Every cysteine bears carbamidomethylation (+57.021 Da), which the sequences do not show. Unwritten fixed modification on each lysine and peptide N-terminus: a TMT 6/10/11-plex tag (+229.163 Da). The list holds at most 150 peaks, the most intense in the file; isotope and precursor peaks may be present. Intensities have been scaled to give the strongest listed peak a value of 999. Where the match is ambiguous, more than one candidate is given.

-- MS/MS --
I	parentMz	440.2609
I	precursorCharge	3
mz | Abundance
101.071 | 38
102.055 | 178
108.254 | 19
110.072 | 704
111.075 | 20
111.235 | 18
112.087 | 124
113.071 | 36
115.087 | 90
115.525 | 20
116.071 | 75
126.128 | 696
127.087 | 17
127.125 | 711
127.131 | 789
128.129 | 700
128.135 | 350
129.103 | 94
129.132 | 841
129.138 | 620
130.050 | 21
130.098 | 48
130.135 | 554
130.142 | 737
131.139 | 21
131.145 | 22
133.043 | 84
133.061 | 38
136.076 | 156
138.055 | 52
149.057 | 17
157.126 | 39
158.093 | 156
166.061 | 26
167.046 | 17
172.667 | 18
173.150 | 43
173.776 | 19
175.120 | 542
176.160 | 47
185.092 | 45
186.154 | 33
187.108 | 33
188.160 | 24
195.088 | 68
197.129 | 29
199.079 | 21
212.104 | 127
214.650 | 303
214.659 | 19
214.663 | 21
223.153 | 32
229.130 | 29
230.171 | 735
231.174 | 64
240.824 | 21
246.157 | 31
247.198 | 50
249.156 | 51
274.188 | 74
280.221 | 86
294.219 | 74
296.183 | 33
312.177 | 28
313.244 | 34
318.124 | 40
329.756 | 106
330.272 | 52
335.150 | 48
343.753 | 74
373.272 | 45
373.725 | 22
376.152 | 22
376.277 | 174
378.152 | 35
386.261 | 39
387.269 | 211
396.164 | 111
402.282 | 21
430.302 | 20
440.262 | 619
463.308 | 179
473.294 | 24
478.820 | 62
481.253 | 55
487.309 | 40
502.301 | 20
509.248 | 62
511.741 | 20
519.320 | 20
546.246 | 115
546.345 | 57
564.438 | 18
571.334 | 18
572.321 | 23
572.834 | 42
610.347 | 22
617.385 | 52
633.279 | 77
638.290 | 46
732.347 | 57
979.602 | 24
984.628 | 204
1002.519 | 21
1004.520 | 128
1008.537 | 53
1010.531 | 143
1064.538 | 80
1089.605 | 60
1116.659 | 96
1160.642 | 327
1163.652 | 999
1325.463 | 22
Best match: KVSPNCR
Estimated probability: 0.95
Modified residues: only the fixed ones
Theoretical neutral mass: 1317.7593 Da
Bonds covered: 5 of 6
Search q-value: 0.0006
Protein match: E3 ubiquitin-protein ligase XIAP (XIAP, P98170)
Protein positions: 85-91
Taxon: Homo sapiens
Precursor neutral mass: 1317.761 Da
Order not fixed by the main ion series: P4-N5
Fragment annotation: [(129.13, "reporter ion"), (127.13, "reporter ion"), (130.14, "reporter ion"), (230.17, "intact tag"), (127.13, "reporter ion"), (128.13, "reporter ion"), (126.13, "reporter ion"), (129.14, "reporter ion"), (440.26, "parent^3"), (130.14, "reporter ion"), (175.12, "y(1)"), (128.14, "reporter ion"), (387.27, "b(3)^2"), (984.63, "b(5)"), (158.09, "y(1)-17"), (112.09, "imm R-17"), (546.25, "y(4)"), (133.04, "imm C(cam)"), (633.28, "y(5)"), (294.22, "b(1)^2"), (343.75, "b(2)^2"), (231.17, "intact tag iso1"), (732.35, "y(6)"), (335.15, "y(2)"), (572.83, "b(6)^2"), (318.12, "y(2)-17"), (131.15, "reporter ion"), (131.14, "reporter ion")]

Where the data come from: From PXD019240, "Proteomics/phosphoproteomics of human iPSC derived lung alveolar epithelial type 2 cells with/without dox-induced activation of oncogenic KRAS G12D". Organism of origin: Homo sapiens. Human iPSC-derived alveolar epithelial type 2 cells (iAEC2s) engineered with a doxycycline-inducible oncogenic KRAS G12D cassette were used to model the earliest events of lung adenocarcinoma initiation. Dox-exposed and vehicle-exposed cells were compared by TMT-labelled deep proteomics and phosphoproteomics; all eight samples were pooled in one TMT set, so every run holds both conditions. Recorded for this sample: strain: iPSC line with NKX2-1 GFP and SFTPC tdTomato reporters; material: iPSC-derived alveolar epithelial type 2 cells; genotype: doxycycline-inducible KRAS G12D in AAVS1; extract: whole proteome; tmt mix: doxycycline vs vehicle. Proteins were cut into peptides with trypsin. The measurements were made on Q Exactive HF-X. Fragment peaks have been charge-reduced to 1+ wherever their charge could be determined.